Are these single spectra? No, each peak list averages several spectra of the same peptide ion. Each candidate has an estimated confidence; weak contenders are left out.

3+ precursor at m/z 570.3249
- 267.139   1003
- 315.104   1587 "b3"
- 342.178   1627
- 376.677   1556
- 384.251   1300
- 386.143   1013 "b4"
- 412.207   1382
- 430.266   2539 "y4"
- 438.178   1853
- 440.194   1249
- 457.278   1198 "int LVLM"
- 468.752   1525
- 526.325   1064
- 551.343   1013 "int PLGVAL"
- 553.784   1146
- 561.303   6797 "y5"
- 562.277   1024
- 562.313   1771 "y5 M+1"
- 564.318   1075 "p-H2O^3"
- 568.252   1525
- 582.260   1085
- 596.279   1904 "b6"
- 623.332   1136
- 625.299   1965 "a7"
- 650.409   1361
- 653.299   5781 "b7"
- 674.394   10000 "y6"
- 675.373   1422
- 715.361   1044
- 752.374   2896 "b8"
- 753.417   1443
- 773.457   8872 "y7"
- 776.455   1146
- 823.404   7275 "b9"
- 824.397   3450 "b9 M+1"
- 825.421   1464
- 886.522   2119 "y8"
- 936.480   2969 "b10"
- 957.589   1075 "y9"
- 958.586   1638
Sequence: C(cam)PGAPLGVALVLMALAR, probability 99%
Monoisotopic mass: 1707.9528 Da
Share of listed intensity explained: 70%
Backbone bonds with an ion: 10 of 16

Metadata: The biological source of the sample is Zea mays. Fragmented using CID.